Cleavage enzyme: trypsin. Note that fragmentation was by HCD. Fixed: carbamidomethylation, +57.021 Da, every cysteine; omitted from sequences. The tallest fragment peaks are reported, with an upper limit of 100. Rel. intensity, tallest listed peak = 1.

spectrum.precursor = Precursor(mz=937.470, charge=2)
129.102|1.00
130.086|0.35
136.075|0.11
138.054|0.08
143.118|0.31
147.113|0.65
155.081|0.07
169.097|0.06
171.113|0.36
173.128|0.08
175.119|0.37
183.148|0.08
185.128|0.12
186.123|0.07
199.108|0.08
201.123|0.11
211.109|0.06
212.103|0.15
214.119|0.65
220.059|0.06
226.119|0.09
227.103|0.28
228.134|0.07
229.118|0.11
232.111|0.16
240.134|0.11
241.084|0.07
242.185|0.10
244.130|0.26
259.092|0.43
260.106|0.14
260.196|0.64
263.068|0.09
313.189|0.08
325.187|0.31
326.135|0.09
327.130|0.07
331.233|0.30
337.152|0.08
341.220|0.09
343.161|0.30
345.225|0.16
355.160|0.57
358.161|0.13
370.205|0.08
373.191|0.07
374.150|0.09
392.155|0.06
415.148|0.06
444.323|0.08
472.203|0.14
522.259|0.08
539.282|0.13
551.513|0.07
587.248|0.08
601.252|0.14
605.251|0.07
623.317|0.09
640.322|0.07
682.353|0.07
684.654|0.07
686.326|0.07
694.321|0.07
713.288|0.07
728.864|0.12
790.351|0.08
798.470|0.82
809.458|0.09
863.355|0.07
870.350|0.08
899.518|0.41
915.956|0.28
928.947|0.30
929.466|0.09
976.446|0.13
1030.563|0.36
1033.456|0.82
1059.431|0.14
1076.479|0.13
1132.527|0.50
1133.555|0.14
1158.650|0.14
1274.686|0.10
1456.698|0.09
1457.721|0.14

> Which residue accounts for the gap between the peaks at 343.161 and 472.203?
Subtraction gives 129.042, which matches the residue mass of glutamate (E) (129.043).

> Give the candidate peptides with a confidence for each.
(+43.01)-AVEEEDKMTPEQLAIK (90%)

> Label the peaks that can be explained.
129.102 → y1-18
130.086 → y1-17
147.113 → y1
186.123 → a2
214.119 → b2
242.185 → y2-18
260.196 → y2
313.189 → internal QLA
331.233 → y3
337.152 → internal PEQ-18
343.161 → b3
355.160 → internal PEQ
358.161 → internal VEE
444.323 → y4
472.203 → b4
539.282 → internal PEQLA
601.252 → b5
798.470 → y7
899.518 → y8
928.947 → p-17(2+)
1030.563 → y9
1059.431 → b9-17
1158.650 → y10

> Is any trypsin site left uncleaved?
Uncut after K7; total 1.

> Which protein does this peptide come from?
26S proteasome non-ATPase regulatory subunit 14 (PSMD14, O00487), residues 258 to 273.

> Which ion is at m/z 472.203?
The signal at m/z 472.203 corresponds to b4, namely the first 4 residues (AVEE), charge 1+.